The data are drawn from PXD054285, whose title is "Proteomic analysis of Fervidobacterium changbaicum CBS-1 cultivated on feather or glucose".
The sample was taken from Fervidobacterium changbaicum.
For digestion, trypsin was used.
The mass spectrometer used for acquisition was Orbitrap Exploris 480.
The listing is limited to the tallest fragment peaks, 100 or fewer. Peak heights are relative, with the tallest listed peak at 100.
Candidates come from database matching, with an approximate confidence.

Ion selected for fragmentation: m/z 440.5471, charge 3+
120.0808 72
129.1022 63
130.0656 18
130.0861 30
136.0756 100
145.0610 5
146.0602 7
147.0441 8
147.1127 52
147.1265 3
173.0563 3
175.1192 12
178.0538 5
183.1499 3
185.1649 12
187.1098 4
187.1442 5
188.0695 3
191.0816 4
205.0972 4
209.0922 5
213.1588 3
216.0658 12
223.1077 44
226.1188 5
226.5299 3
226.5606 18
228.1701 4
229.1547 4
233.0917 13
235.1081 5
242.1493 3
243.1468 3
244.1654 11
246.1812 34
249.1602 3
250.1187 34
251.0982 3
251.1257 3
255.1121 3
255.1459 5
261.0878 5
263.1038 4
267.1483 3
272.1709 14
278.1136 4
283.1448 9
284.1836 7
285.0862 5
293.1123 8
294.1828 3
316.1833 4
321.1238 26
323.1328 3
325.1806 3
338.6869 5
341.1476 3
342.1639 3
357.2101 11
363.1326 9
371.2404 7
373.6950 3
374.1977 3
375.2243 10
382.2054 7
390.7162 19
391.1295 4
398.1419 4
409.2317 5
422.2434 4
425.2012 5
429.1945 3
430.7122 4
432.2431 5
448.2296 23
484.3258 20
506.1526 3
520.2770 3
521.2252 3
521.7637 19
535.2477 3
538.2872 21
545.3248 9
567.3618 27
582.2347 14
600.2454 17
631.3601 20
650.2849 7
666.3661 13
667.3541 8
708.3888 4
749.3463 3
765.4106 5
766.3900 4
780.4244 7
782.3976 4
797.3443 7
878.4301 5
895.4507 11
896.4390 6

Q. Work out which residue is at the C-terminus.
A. K, that is, lysine.

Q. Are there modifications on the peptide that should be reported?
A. No, none to report.

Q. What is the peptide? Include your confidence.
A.
- NYFDNKYEVK (high, 99%)

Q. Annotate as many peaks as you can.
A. 120.0808 immonium F; 129.1022 y_1-H2O; 130.0861 y_1-NH3; 136.0756 immonium Y; 147.1127 y_1; 228.1701 y_2-H2O; 229.1547 y_2-NH3; 235.1081 FD-CO internal; 243.1468 NK internal; 246.1812 y_2; 250.1187 a_2; 261.0878 b_2-NH3; 263.1038 FD internal; 278.1136 b_2; 293.1123 YE internal; 325.1806 y_5-NH3^2; 357.2101 y_3-H2O; 375.2243 y_3; 382.2054 y_6-NH3^2; 390.7162 y_6^2; 448.2296 y_7^2; 520.2770 y_4-H2O; 521.7637 y_8^2; 535.2477 NKYE internal; 538.2872 y_4; 780.4244 y_6; 878.4301 y_7-NH3; 895.4507 y_7